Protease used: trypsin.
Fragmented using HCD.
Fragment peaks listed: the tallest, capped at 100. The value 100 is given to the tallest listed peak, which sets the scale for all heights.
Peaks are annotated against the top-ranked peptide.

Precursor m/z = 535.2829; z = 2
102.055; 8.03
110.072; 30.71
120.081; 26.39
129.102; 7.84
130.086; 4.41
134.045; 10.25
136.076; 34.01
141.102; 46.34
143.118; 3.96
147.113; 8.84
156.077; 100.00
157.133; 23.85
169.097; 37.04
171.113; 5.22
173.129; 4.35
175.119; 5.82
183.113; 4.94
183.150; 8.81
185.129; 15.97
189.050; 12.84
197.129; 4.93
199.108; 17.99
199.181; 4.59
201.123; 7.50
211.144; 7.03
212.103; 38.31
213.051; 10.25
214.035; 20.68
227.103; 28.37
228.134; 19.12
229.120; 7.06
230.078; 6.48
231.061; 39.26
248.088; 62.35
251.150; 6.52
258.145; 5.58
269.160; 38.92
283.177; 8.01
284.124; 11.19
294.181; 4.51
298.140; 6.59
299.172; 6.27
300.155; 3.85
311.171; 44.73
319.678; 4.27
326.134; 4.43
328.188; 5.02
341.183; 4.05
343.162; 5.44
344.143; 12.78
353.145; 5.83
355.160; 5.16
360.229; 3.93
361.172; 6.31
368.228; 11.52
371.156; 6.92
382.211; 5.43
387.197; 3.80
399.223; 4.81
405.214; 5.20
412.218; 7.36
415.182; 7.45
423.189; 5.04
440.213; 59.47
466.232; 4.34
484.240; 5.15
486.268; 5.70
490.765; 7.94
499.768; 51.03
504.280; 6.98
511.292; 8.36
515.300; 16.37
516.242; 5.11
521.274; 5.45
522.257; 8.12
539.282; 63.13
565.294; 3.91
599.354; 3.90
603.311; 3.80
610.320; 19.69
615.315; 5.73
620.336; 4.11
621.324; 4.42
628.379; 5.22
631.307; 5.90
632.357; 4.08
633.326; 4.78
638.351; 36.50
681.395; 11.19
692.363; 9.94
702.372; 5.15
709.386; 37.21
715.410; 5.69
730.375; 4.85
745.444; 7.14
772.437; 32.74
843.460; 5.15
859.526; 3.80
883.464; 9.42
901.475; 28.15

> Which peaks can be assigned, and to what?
{"y1+ +H": 156.077, "y2+ +L": 269.160, "y3+ +V": 368.228, "y4+ +F": 515.300, "y5+ +I": 628.379, "y6+ +S": 715.410, "y7+ +G": 772.437, "y8+ +E": 901.475, "y9++ +P": 499.768, "b2+ +AP": 169.097, "b3+ +E": 298.140, "b4+ +G": 355.160, "y2-H2O+": 251.150, "y8-H2O+": 883.464, "y9-H2O++": 490.765, "a2+": 141.102, "int. GSI": 258.145, "int. PEG": 284.124, "int. IFV": 360.229, "int. PEGS": 371.156, "int. GSIF": 405.214, "int. PEGSI": 484.240, "int. PEGSIF": 631.307, "imm(E)": 102.055, "imm(H)": 110.072, "imm(F)": 120.081}

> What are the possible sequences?
1) APEGSIFVLH: good

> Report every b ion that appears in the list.
b2, b3 and b4.

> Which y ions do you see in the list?
y1, y2, y3, y4, y5, y6, y7, y8 and y9.